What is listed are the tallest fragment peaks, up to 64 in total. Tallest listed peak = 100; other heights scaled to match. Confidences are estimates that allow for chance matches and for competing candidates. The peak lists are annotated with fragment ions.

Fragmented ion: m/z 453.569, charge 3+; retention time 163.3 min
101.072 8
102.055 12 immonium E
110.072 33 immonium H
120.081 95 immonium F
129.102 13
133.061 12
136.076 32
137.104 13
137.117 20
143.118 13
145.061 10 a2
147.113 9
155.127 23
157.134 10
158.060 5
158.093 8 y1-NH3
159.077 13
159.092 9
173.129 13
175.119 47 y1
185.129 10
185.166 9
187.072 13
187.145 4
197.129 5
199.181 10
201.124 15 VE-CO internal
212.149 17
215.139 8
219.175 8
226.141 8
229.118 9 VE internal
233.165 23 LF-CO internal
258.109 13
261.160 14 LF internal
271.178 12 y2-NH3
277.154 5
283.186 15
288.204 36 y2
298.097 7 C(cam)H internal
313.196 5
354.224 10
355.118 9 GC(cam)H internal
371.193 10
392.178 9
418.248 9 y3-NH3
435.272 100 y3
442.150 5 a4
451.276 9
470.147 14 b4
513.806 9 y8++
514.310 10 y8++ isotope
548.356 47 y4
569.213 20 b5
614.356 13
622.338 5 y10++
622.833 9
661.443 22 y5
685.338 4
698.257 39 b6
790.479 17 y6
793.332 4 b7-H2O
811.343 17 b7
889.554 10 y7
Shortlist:
1) N(deam)GC(cam)HVELLFLR 0.99
Molecular formula: C60H95N17O17S
Calculated mass: 1357.6813 Da
Matched intensity: 63%
Cleavages seen: 9 of 10
Source protein: Single-stranded DNA cytosine deaminase (AICDA, Q9GZX7)
Taxon: Homo sapiens
Observed mass: 1357.685 Da
Order taken from the database: G2-C3

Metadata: The specimen is from Homo sapiens. The sample: material: formalin-fixed paraffin-embedded tumor tissue; clinical group: diffuse large B-cell lymphoma; mixed: patient tumor and super-SILAC cell line standard; extract: tryptic peptides, strong anion exchange fractionation. Proteolysis was carried out with trypsin. These are HCD spectra.